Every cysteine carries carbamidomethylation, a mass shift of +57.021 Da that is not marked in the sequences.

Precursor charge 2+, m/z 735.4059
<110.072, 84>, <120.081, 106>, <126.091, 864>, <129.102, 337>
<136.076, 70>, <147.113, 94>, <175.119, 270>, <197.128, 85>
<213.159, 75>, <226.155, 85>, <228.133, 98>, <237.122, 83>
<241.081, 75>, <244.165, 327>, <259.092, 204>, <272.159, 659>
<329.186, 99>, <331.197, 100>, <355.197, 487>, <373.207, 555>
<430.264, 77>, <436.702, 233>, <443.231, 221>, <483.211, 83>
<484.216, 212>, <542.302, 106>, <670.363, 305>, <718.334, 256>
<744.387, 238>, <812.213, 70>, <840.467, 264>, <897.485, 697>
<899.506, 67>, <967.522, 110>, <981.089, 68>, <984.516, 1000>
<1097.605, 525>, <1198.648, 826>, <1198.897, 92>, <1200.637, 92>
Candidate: [Acetyl]-TKTLSGGIQVNGPR, probability 0.98
Modified residues: acetylation on the N-terminus
Chemical formula: C62H108N20O21
Calculated monoisotopic mass: 1468.7998 Da
Explained intensity: 62%
Protein match: Guanylate-binding protein 1 (GBP1, P32455)
Location: 279-292
Neutral mass: 1468.797 Da
Order taken from the database: T1-K2, G7-I8, N11-G12
Fragment matches:
<110.072, 84> unassigned, <120.081, 106> unassigned, <126.091, 864> unassigned, <129.102, 337> unassigned
<136.076, 70> unassigned, <147.113, 94> unassigned, <175.119, 270> y1, <197.128, 85> unassigned
<213.159, 75> unassigned, <226.155, 85> unassigned, <228.133, 98> int. QV, <237.122, 83> unassigned
<241.081, 75> unassigned, <244.165, 327> a2, <259.092, 204> unassigned, <272.159, 659> b2
<329.186, 99> unassigned, <331.197, 100> unassigned, <355.197, 487> b3-H2O, <373.207, 555> b3
<430.264, 77> int. KTLS, <436.702, 233> unassigned, <443.231, 221> y4, <483.211, 83> unassigned
<484.216, 212> unassigned, <542.302, 106> y5, <670.363, 305> y6, <718.334, 256> unassigned
<744.387, 238> unassigned, <812.213, 70> unassigned, <840.467, 264> y8, <897.485, 697> y9
<899.506, 67> unassigned, <967.522, 110> unassigned, <981.089, 68> unassigned, <984.516, 1000> y10
<1097.605, 525> y11, <1198.648, 826> b12, <1198.897, 92> unassigned, <1200.637, 92> unassigned

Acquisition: The sample was prepared from Homo sapiens. The protein sample was treated with trypsin for digestion. The fragments were produced by HCD.